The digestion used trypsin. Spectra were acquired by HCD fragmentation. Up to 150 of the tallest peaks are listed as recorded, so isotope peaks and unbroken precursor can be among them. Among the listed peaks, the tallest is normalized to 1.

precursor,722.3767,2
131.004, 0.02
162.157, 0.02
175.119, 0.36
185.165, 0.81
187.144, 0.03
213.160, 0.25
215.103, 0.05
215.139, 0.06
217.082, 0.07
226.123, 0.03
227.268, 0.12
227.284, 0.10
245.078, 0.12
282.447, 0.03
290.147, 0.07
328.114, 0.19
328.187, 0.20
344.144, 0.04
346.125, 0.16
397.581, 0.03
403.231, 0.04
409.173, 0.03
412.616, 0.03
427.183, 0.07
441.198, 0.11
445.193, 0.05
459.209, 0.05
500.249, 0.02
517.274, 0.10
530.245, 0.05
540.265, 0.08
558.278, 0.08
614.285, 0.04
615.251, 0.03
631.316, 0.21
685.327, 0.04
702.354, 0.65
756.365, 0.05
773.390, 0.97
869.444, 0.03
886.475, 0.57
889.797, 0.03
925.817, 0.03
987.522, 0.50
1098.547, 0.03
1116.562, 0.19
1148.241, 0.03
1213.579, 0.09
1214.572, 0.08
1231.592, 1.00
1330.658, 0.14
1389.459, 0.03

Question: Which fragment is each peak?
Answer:
175.119: y1
290.147: y2
403.231: y3
517.274: y4
631.316: y5
702.354: y6
773.390: y7
886.475: y8
987.522: y9
1116.562: y10
1231.592: y11
1330.658: y12
213.160: b2
328.187: b3
558.278: b5
500.249: y4-NH3
614.285: y5-NH3
685.327: y6-NH3
756.365: y7-NH3
869.444: y8-NH3
1098.547: y10-H2O
1213.579: y11-H2O
540.265: b5-H2O
185.165: a2
187.144: internal TL-CO
215.103: internal VD
215.139: internal TL
217.082: internal DE-CO
245.078: internal DE
328.114: internal DET-H2O
344.144: internal VDE
346.125: internal DET
445.193: internal VDET
459.209: internal DETL
1214.572: y11-H2O 13C

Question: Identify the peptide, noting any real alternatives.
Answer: IVDETLAANNLDR [0.99]